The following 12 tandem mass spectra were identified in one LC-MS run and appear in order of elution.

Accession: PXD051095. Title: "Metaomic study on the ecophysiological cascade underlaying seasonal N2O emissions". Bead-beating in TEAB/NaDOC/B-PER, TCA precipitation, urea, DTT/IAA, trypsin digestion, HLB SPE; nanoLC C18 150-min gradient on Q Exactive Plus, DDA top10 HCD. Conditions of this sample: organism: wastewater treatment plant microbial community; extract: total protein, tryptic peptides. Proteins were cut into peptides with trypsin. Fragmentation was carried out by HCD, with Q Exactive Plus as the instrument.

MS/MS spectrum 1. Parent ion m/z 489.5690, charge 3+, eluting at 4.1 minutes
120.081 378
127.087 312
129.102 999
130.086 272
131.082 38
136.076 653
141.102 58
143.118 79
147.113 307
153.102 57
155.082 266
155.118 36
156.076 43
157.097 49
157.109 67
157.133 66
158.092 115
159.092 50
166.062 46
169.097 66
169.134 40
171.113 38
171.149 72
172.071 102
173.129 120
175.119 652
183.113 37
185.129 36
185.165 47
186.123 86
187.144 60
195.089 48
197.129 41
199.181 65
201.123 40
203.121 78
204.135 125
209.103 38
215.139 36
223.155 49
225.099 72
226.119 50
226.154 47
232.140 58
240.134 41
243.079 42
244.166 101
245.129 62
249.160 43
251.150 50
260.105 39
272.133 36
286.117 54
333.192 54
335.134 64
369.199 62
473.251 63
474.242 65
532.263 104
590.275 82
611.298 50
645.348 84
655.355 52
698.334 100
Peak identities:
175.119 y1
474.242 y4
611.298 y5
698.334 y6
155.082 b2
157.109 y1-H2O
158.092 y1-NH3
272.133 y2-NH3
127.087 a2
286.117 internal GNN
Likeliest peptide: GPMVGNNVSHANNR, probability 90%
Mods: none; Formula: C58H95N23O20S; Monoisotopic mass: 1465.6844 Da; Share of listed intensity explained: 24%; Backbone bonds with an ion: 5 of 13; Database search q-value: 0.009; Observed mass: 1465.685 Da; Order not fixed by the main ion series: G1-P2, M3-V8, A11-N13

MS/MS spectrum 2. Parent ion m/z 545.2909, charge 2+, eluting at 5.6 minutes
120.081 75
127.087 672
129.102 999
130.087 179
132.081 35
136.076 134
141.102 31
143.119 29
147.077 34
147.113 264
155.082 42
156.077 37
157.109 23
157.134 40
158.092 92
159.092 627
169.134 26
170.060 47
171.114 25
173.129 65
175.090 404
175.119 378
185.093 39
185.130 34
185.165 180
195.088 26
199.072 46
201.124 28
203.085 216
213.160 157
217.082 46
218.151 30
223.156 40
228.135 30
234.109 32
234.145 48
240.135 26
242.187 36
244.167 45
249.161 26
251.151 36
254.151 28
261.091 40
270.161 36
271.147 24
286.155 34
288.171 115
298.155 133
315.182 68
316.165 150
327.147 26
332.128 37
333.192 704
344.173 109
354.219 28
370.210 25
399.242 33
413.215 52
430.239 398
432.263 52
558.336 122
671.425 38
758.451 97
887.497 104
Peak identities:
175.119 y1
333.192 y3
430.239 y4
558.336 y5
671.425 y6
758.451 y7
887.497 y8
203.085 b2
332.128 b3
157.109 y1-H2O
158.092 y1-NH3
315.182 y3-H2O
316.165 y3-NH3
413.215 y4-NH3
175.090 a2
Likeliest peptide: AMESLKPGTR, probability 99%
Mods: none; Formula: C45H80N14O15S; Monoisotopic mass: 1088.5648 Da; Share of listed intensity explained: 37%; Backbone bonds with an ion: 7 of 9; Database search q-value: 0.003; Observed mass: 1088.567 Da; Order not fixed by the main ion series: A1-M2, G8-T9

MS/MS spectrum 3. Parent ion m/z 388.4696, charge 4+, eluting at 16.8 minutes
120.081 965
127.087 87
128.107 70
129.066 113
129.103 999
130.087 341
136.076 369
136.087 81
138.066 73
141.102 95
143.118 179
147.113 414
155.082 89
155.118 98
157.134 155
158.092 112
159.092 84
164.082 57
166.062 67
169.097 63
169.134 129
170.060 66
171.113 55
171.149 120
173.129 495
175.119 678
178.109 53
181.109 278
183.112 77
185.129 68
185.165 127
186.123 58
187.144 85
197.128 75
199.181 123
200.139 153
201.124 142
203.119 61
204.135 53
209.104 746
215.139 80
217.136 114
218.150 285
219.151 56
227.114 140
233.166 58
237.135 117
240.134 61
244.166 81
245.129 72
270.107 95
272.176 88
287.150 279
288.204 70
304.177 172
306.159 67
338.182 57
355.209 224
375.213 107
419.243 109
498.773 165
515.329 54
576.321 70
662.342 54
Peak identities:
147.113 y1
218.150 y2
355.209 y3
178.109 y3++
304.177 b2
375.213 b3
498.773 b9++
129.103 y1-H2O
130.087 y1-NH3
200.139 y2-H2O
201.124 y2-NH3
338.182 y3-NH3
287.150 b2-NH3
270.107 internal PGD
120.081 Imm-F
Likeliest peptide: FRAPVRPGDTVHAK, probability 90%
Mods: none; Formula: C69H111N23O18; Monoisotopic mass: 1549.8477 Da; Share of listed intensity explained: 41%; Backbone bonds with an ion: 6 of 13; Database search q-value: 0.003; Observed mass: 1549.849 Da; Order not fixed by the main ion series: F1-R2, P4-D9, T10-V11

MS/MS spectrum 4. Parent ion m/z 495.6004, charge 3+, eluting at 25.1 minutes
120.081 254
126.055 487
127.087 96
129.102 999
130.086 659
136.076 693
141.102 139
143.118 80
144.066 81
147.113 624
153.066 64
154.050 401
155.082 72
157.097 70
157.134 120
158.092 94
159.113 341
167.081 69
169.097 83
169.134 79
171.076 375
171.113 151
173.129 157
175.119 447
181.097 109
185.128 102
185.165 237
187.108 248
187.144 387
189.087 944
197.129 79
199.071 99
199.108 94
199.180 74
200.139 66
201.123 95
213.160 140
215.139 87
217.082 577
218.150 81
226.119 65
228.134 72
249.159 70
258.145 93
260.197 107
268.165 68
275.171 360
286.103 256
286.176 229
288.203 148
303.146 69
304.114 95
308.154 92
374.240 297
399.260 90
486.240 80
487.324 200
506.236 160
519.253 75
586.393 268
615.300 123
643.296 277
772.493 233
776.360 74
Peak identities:
147.113 y1
260.197 y2
506.236 b4
643.296 b5
129.102 y1-H2O
130.086 y1-NH3
303.146 b2-NH3
615.300 a5
136.076 Imm-Y
Likeliest peptide: YRGEHPTEIAALK, probability 90%
Mods: none; Formula: C66H105N19O20; Monoisotopic mass: 1483.7783 Da; Share of listed intensity explained: 27%; Backbone bonds with an ion: 4 of 12; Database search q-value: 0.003; Observed mass: 1483.779 Da; Order not fixed by the main ion series: Y1-E4, P6-A11

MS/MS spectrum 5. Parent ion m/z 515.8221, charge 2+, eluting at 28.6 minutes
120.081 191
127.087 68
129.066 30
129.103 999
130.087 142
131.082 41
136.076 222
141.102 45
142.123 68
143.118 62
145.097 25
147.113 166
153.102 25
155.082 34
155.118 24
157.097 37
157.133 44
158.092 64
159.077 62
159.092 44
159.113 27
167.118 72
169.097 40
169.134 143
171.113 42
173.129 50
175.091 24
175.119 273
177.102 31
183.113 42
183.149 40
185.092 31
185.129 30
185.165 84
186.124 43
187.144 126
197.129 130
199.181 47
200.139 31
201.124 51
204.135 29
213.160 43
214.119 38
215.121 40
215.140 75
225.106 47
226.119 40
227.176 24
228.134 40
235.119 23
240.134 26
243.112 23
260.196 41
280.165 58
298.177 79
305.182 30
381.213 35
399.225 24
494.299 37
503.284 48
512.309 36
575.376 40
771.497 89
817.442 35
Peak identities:
147.113 y1
260.196 y2
575.376 y5
771.497 y7
129.103 y1-H2O
130.087 y1-NH3
243.112 b2-NH3
Likeliest peptide: KMPVTTLLK, probability 90%
Mods: none; Formula: C47H87N11O12S; Monoisotopic mass: 1029.6256 Da; Share of listed intensity explained: 32%; Backbone bonds with an ion: 4 of 8; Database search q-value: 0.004; Observed mass: 1029.630 Da; Order not fixed by the main ion series: K1-M2, P3-V4, T5-L7

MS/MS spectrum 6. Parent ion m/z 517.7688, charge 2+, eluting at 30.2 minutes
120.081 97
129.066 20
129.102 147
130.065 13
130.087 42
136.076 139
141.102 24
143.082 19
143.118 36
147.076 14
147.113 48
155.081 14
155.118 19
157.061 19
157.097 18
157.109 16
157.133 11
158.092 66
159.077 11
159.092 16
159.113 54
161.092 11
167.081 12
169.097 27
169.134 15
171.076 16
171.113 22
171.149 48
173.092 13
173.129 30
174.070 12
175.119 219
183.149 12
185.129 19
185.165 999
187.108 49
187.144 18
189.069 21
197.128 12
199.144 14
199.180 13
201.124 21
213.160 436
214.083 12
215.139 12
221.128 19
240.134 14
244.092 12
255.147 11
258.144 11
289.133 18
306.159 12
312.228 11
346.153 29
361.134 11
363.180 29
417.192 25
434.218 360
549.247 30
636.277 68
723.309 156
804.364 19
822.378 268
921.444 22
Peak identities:
175.119 y1
306.159 y2
363.180 y3
434.218 y4
549.247 y5
636.277 y6
723.309 y7
822.378 y8
921.444 y9
213.160 b2
312.228 b3
157.109 y1-H2O
158.092 y1-NH3
289.133 y2-NH3
346.153 y3-NH3
417.192 y4-NH3
804.364 y8-H2O
185.165 a2
129.066 internal AG
159.113 internal VS-CO
169.097 internal VS-H2O
171.149 internal VV-CO
187.108 internal VS
189.069 internal GM
199.144 internal VV
244.092 internal DAG
361.134 internal SSDA
Likeliest peptide: LVVSSDAGMR, probability 99%
Mods: none; Formula: C42H75N13O15S; Monoisotopic mass: 1033.5226 Da; Share of listed intensity explained: 75%; Backbone bonds with an ion: 9 of 9; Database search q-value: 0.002; Observed mass: 1033.523 Da; Order not fixed by the main ion series: none

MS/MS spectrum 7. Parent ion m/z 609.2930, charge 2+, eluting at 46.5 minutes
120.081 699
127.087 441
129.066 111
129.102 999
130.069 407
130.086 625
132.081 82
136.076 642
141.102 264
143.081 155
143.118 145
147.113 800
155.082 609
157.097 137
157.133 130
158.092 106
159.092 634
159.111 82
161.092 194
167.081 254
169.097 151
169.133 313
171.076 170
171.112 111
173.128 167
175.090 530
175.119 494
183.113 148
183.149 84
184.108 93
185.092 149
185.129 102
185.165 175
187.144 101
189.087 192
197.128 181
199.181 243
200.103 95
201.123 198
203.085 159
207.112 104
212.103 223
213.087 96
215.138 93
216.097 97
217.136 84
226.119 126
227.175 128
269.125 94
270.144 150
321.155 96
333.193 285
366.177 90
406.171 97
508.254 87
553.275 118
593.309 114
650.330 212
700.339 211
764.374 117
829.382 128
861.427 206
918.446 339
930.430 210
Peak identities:
147.113 y1
333.193 y2
593.309 y4
650.330 y5
764.374 y6
861.427 y7
918.446 y8
508.254 y9++
203.085 b2
129.102 y1-H2O
130.086 y1-NH3
175.090 a2
226.119 internal APG
269.125 internal GPN
366.177 internal PGPN
136.076 Imm-Y
159.092 Imm-W
Likeliest peptide: MAPGPNGPYWK, probability 99%
Mods: none; Formula: C57H80N14O14S; Monoisotopic mass: 1216.5699 Da; Share of listed intensity explained: 41%; Backbone bonds with an ion: 8 of 10; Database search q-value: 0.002; Observed mass: 1216.571 Da; Order not fixed by the main ion series: M1-A2, P8-Y9

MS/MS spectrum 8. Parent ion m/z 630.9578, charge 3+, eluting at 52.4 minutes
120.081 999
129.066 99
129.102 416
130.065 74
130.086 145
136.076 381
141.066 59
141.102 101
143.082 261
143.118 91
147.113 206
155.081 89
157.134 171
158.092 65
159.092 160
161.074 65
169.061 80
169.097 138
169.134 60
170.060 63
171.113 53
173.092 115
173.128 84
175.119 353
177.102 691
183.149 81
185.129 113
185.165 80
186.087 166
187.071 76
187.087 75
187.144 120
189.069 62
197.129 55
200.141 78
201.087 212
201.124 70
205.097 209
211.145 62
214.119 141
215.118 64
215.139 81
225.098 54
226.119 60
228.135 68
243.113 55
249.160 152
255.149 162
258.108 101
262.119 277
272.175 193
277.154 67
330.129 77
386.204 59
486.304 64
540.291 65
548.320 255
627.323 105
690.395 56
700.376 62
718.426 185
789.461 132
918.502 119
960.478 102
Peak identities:
147.113 y1
540.291 y4
627.323 y5
205.097 b2
262.119 b3
129.102 y1-H2O
130.086 y1-NH3
386.204 y3-NH3
187.087 b2-H2O
177.102 a2
258.108 internal AGE
120.081 Imm-F
Likeliest peptide: GFGMGQAGEAMNISHQQK, probability 90%
Mods: none; Formula: C78H123N25O26S2; Monoisotopic mass: 1889.8513 Da; Share of listed intensity explained: 36%; Backbone bonds with an ion: 5 of 17; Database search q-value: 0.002; Observed mass: 1889.852 Da; Order not fixed by the main ion series: G1-F2, M4-I13, H15-Q17

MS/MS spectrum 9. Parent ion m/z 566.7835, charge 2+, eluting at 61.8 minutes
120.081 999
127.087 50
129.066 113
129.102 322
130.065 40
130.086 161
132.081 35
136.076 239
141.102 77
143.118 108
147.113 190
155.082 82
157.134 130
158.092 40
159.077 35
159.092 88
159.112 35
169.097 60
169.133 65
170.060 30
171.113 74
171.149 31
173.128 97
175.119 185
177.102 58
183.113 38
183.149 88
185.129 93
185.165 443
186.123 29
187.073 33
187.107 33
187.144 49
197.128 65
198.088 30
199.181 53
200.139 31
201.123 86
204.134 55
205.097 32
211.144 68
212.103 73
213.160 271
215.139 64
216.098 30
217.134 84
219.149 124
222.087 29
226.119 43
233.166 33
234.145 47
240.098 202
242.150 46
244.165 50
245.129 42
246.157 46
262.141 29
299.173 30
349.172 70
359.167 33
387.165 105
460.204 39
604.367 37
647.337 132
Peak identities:
147.113 y1
262.141 y2
349.172 y3
647.337 y6
240.098 b2
387.165 b3
129.102 y1-H2O
130.086 y1-NH3
460.204 y4-NH3
222.087 b2-H2O
212.103 a2
299.173 internal GLQ
120.081 Imm-F
Likeliest peptide: [Gln->pyro-Glu]-QQFVGLQSDK, probability 98%
Mods: cyclisation to pyroglutamate on the N-terminus; Formula: C50H77N13O17; Monoisotopic mass: 1131.5560 Da; Share of listed intensity explained: 38%; Backbone bonds with an ion: 6 of 9; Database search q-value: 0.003; Observed mass: 1131.552 Da; Order not fixed by the main ion series: Q1-Q2, G5-Q7

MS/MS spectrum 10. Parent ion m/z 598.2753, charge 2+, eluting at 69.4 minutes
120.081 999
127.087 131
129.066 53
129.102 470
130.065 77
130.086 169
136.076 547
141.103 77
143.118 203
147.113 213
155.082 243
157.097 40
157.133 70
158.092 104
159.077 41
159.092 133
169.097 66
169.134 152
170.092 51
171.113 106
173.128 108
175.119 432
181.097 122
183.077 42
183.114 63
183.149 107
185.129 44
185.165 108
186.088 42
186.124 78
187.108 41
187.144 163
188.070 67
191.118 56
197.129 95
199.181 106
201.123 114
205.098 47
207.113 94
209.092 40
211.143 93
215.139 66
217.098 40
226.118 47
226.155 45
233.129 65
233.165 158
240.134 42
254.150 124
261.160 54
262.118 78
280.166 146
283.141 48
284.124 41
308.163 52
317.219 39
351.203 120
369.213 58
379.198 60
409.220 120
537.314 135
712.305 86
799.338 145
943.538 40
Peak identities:
175.119 y1
409.220 y3
712.305 y6
799.338 y7
183.077 b2
284.124 b3
158.092 y1-NH3
379.198 b4-H2O
155.082 a2
136.076 Imm-Y
Likeliest peptide: [Gln->pyro-Glu]-QATISGMDAYR, probability 99%
Mods: cyclisation to pyroglutamate on the N-terminus; Formula: C50H78N14O18S; Monoisotopic mass: 1194.5339 Da; Share of listed intensity explained: 23%; Backbone bonds with an ion: 6 of 10; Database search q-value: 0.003; Observed mass: 1194.536 Da; Order not fixed by the main ion series: Q1-A2, G6-D8, A9-Y10

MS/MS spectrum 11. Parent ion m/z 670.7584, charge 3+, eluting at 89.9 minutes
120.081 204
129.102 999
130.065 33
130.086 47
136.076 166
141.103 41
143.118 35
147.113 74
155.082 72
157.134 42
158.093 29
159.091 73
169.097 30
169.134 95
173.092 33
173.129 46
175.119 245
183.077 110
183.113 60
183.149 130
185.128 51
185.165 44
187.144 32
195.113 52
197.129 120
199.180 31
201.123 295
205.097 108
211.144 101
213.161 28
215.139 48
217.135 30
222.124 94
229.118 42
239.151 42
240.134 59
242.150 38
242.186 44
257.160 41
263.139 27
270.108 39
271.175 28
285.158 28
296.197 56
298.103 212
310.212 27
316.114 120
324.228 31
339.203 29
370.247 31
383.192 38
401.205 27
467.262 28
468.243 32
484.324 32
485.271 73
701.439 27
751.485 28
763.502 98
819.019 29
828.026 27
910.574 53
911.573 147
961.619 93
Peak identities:
175.119 y1
484.324 y4
751.485 y7
961.619 y9
763.502 y14++
229.118 b2
485.271 b4
158.093 y1-NH3
271.175 y2-NH3
370.247 y3-NH3
819.019 y15-NH3++
339.203 b3-H2O
467.262 b4-H2O
468.243 b4-NH3
201.123 a2
296.197 internal PVV
310.212 internal LPV
Likeliest peptide: DLKQPVVLRPLPGLPVIR, probability 90%
Mods: none; Formula: C94H164N26O22; Monoisotopic mass: 2009.2514 Da; Share of listed intensity explained: 23%; Backbone bonds with an ion: 6 of 17; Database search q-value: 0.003; Observed mass: 2009.253 Da; Order not fixed by the main ion series: D1-L2, K3-Q4, P5-R9, P10-L11, P12-L14, P15-I17

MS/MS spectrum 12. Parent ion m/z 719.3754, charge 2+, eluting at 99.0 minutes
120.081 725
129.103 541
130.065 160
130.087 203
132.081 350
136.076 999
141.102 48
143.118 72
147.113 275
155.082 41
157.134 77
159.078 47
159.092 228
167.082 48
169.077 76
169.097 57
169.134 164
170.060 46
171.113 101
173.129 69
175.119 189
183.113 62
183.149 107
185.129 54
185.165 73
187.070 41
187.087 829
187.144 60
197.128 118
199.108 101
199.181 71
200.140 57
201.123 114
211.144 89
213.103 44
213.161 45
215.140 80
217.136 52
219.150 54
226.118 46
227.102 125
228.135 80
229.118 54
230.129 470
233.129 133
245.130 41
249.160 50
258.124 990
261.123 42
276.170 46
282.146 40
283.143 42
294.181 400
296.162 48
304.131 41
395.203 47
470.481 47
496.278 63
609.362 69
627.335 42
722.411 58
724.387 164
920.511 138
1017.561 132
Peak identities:
147.113 y1
294.181 y2
722.411 y6
920.511 y8
1017.561 y9
258.124 b2
129.103 y1-H2O
130.087 y1-NH3
276.170 y2-H2O
230.129 a2
171.113 internal PT-CO
173.129 internal TV-CO
183.113 internal TV-H2O
185.165 internal VI-CO
199.108 internal PT
201.123 internal TV
213.161 internal VI
229.118 internal ID
233.129 internal YP-CO
261.123 internal YP
296.162 internal PPT
496.278 internal PPTTV
609.362 internal PPTTVI
627.335 internal PTTVID
120.081 Imm-F
136.076 Imm-Y
159.092 Imm-W
Likeliest peptide: AWYPPTTVIDFK, probability 99%
Mods: none; Formula: C71H100N14O18; Monoisotopic mass: 1436.7340 Da; Share of listed intensity explained: 62%; Backbone bonds with an ion: 6 of 11; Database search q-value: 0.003; Observed mass: 1436.736 Da; Order not fixed by the main ion series: A1-W2, P5-T6, T7-D10